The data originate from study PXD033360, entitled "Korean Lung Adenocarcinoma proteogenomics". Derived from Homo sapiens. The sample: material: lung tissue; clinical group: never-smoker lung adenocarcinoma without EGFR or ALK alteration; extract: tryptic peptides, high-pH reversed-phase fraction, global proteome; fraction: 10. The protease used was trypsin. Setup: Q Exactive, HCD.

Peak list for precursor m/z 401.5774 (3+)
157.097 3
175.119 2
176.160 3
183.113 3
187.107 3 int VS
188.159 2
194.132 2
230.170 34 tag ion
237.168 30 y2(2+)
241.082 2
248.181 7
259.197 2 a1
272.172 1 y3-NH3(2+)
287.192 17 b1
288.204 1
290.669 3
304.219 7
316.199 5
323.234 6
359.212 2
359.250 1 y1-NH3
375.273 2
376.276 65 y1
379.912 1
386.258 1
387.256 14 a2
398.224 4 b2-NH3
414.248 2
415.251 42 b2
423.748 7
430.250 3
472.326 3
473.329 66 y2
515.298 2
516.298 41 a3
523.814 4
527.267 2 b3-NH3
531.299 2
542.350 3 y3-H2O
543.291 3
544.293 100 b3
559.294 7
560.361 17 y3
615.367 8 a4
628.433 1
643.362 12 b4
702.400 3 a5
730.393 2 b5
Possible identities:
  [TMT6plex]-GQEVSPK[TMT6plex]	0.99
Modified residues: a TMT 6/10/11-plex tag on the N-terminus and a TMT 6/10/11-plex tag on K7
Mass error: +2.6 ppm
Protein's organism: Homo sapiens
Precursor neutral mass: 1201.710 Da
Order not shown by the fragments: none